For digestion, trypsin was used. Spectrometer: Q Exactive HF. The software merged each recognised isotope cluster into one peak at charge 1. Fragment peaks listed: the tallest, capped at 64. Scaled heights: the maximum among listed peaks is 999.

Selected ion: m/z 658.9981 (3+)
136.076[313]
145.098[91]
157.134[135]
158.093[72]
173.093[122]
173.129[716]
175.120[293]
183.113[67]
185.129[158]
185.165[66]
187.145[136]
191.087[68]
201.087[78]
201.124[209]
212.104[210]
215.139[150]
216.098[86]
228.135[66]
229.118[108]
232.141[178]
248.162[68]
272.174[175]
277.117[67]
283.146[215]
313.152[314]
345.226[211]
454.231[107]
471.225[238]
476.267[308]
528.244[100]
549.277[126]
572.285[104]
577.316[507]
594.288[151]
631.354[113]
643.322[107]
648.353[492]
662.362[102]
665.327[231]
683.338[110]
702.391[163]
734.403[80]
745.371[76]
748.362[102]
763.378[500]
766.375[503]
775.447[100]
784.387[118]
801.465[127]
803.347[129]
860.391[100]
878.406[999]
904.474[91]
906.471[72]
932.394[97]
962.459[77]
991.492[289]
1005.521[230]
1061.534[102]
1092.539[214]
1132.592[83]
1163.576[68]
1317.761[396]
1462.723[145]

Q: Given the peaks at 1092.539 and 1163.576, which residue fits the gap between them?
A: Spacing 71.037 -> alanine (A), residue mass 71.037.

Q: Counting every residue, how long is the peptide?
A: 19 residues in total.

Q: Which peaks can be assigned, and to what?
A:
y1	175.120
y2	232.141
y3	345.226
y4	476.267
y5	577.316
y6	648.353
y7	763.378
y8	878.406
y9	991.492
y10	1092.539
y11	1163.576
y13^2+	683.338
y14	1462.723
b2	201.124
y1-NH3	158.093
y7-H2O	745.371
y8-H2O	860.391
b2-H2O	183.113
a2	173.129
internal-TA-CO	145.098
internal-TA	173.093
internal-TL-CO	187.145
internal-PN	212.104
internal-TL	215.139
internal-NT	216.098
internal-LD	229.118
internal-PNT	313.152

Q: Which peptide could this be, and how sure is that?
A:
1. SIPNTPTTATLDDATMIGR | near certain

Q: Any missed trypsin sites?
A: Missed cleavages: none.